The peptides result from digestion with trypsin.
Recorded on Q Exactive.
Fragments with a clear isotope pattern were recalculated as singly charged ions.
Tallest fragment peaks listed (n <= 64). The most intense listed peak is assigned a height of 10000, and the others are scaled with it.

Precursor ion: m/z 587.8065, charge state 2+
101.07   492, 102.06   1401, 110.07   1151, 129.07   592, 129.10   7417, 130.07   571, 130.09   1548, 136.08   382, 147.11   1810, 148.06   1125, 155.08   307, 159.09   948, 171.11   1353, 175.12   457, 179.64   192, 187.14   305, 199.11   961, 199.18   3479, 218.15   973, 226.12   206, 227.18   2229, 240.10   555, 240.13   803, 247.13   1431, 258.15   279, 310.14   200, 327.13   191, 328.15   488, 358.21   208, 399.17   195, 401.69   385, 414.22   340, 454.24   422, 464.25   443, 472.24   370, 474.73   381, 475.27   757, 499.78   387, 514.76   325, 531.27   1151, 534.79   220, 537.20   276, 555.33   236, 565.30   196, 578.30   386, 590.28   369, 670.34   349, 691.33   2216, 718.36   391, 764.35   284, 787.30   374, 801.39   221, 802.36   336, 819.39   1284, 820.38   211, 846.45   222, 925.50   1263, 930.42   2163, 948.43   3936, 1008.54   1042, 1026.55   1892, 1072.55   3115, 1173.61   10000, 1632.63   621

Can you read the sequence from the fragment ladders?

Precursor m/z = 587.8065, charge = 2+, neutral mass = 1173.598 Da.

y series, reading in from the C-terminus, initial value water plus a proton (19.018):
y1 147.11: +128.09 = K
y(n) 475.27: +328.16 = a stretch that the mass alone does not identify
y(n) 590.28: +115.01 = D
y(n) 691.33: +101.05 = T
y(n) 819.39: +128.06 = Q
y(n) 948.43: +129.04 = E
Step from the last y ion to MH+: 226.18 = tentatively L/I + L/I

Together the steps give <226.18>EQTD<328.16>K, with each open stretch written as its mass.

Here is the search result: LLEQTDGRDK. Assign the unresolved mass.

LL weighs 226.168, for the gap of 226.18.
GRD weighs 328.150, for the gap of 328.16.
Whole peptide: calculated 1173.599 Da, measured 1173.598.

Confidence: 0.99
Matched peaks:
101.07	immonium Q
102.06	immonium E
129.10	y1-H2O
130.09	y1-NH3
147.11	y1
199.18	a2
227.18	b2
401.69	y7-NH3++
472.24	int LEQT
474.73	y8++
475.27	y4
531.27	y9++
590.28	y5
691.33	y6
801.39	y7-H2O
802.36	y7-NH3
819.39	y7
930.42	y8-H2O
948.43	y8